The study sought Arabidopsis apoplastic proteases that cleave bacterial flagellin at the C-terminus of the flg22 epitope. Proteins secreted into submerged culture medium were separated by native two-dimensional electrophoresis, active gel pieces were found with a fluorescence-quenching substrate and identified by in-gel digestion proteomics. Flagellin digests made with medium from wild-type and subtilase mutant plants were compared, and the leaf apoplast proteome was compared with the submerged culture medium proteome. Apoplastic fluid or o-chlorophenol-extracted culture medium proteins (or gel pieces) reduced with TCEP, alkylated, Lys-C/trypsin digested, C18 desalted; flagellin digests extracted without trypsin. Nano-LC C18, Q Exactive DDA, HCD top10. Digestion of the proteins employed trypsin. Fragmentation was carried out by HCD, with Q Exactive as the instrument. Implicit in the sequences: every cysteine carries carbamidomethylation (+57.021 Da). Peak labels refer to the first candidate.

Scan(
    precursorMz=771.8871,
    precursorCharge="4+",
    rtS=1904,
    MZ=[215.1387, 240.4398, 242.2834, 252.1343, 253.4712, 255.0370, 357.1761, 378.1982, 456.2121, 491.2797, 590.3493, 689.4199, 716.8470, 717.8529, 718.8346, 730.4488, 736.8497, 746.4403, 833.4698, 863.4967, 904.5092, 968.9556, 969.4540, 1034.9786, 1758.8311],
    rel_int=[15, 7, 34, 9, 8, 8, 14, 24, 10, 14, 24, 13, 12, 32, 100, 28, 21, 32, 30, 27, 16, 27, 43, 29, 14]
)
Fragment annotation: 378.1982: y4; 491.2797: y5 +I; 590.3493: y6 +V; 689.4199: y7 +V; 746.4403: y8 +G; 833.4698: y9 +S; 904.5092: y10 +A; 215.1387: b2 +LT; 968.9556: b18^2; 969.4540: b18^2 13C
Ranking:
* LTVSFVGNHDGEVHDTVEMLASGVVISGSK - 0.90
Modified residues: none
Theoretical neutral mass: 3083.5234 Da
Backbone bonds with an ion: 9 of 29
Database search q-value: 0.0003
Residues whose order the peaks leave open: L1-T2, V3-E18, M19-L20, S27-K30